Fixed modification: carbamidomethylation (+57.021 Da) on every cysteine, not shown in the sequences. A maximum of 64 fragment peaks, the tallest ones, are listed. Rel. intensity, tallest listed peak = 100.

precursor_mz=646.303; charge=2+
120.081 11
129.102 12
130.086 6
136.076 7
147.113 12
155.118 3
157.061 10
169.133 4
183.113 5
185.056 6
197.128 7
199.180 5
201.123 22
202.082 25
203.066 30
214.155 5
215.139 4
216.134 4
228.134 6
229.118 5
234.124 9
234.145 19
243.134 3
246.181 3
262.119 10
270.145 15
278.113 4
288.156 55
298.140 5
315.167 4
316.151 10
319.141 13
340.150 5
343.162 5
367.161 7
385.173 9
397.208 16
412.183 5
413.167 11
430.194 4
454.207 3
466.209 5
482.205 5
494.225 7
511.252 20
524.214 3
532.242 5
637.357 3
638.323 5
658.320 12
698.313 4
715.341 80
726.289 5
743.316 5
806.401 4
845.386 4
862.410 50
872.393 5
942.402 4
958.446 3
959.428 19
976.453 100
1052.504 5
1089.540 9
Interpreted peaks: 147.113 = y1, 234.145 = y2, 397.208 = y3, 511.252 = y4, 658.320 = y5, 715.341 = y6, 862.410 = y7, 976.453 = y8, 1089.540 = y9, 203.066 = b2, 316.151 = b3, 430.194 = b4, 129.102 = y1-H2O, 130.086 = y1-NH3, 216.134 = y2-H2O, 494.225 = y4-NH3, 698.313 = y6-NH3, 845.386 = y7-NH3, 958.446 = y8-H2O, 959.428 = y8-NH3, 185.056 = b2-H2O, 298.140 = b3-H2O, 412.183 = b4-H2O, 413.167 = b4-NH3, 288.156 = a3, 201.123 = internal N[+0.9840]I-CO, 228.134 = internal IN, 229.118 = internal N[+0.9840]I, 234.124 = internal NF-CO, 262.119 = internal NF, 278.113 = internal NY, 319.141 = internal NFG, 343.162 = internal N[+0.9840]IN, 466.209 = internal NFGF, 482.205 = internal GFNY, 120.081 = immonium F, 136.076 = immonium Y
Proposed peptide: SN[+0.9840]INFGFNYSK
Match confidence: 98%
Molecular formula: C59H82N14O19; Explained intensity: 79%; Bonds covered: 9 of 10; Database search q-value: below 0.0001; Order taken from the database: S1-N2

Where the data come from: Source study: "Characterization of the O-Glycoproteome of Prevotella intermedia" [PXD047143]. organism=Prevotella intermedia ATCC 25611 = DSM 20706. The sample: strain: ATCC 25611. Proteolysis was carried out with trypsin. Tandem mass spectra were obtained on Orbitrap Fusion Lumos.